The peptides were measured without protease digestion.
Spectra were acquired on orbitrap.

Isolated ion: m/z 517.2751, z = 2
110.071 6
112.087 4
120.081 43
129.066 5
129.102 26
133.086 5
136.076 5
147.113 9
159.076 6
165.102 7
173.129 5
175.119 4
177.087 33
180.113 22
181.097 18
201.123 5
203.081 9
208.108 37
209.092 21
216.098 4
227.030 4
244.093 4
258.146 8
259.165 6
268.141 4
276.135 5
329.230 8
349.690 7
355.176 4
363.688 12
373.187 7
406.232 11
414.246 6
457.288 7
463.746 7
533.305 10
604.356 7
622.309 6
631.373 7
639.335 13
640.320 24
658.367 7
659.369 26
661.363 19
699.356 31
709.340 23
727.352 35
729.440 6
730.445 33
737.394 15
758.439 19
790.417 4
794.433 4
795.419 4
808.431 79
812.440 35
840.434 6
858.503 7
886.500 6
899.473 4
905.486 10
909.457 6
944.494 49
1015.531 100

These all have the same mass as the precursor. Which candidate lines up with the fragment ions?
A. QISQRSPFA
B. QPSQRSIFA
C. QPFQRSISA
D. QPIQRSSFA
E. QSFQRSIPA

The answer is C, QPFQRSISA. Matched b and y ions: 2 for A, 3 for B, 7 for C, 3 for D and 3 for E.

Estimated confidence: near certain, 99%
What each peak is:
y2: 177.087
y5: 533.305
y6: 661.363
y7: 808.431
y8: 905.486
b3: 373.187
b8: 944.494
y2-H2O: 159.076
y7-H2O: 790.417
b2-H2O: 208.108
b2-NH3: 209.092
b3-H2O: 355.176
b5-H2O: 639.335
b5-NH3: 640.320
b6-NH3: 727.352
b6-H2O^2: 363.688
b7-NH3: 840.434
b8-H2O^2: 463.746
int SI-CO: 173.129
int SI: 201.123
int FQ: 276.135
R-NH3 immonium: 112.087
F immonium: 120.081